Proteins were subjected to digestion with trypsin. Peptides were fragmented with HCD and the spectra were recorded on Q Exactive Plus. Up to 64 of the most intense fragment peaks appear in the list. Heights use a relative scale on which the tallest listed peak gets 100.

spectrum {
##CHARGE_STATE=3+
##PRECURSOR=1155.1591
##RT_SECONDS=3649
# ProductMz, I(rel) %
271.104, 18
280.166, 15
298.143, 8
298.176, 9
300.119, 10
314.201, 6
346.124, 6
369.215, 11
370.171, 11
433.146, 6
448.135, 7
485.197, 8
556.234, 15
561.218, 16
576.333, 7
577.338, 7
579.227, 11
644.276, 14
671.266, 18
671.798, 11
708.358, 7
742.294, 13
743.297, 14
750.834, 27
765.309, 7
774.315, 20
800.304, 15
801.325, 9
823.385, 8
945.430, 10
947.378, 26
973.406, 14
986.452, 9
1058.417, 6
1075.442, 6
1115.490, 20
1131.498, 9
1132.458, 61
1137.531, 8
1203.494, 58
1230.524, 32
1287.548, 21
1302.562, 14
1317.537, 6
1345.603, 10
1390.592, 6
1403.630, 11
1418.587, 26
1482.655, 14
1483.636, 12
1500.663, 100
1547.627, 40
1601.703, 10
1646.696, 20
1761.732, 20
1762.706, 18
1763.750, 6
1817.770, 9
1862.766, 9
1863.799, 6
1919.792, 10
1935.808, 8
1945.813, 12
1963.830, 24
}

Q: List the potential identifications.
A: TEDSIR[+6.0201]DYEDGMEVDTTPTVAGQFEDADVDH
Conf.: firm, 99%

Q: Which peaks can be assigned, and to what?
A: y2 = 271.104; internal-PTV-H2O = 280.166; internal-PTV = 298.176; b3 = 346.124; internal-PTVA = 369.215; y3 = 370.171; y4 = 485.197; y5 = 556.234; b11 2+ = 644.276; y6 = 671.266; b6 = 708.358; y14 2+ = 750.834; b13-H2O 2+ = 765.309; b13 2+ = 774.315; y7 = 800.304; b7 = 823.385; y8 = 947.378; b17-H2O 2+ = 973.406; b8 = 986.452; y9-NH3 = 1058.417; y9 = 1075.442; b9 = 1115.490; y10 = 1132.458; y11 = 1203.494; b10 = 1230.524; b11 = 1287.548; y12 = 1302.562; a12 = 1390.592; y13 = 1403.630; b12 = 1418.587; y14-H2O = 1482.655; y14-NH3 = 1483.636; y14 = 1500.663; b13 = 1547.627; y15 = 1601.703; b14 = 1646.696; b15 = 1761.732; y17 = 1817.770; b16 = 1862.766; b17-H2O = 1945.813; b17 = 1963.830

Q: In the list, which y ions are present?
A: y2, y3, y4, y5, y6, y7, y8, y9, y10, y11, y12, y13, y14, y15 and y17.

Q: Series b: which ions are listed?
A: b3, b6, b7, b8, b9, b10, b11, b12, b13, b14, b15, b16 and b17.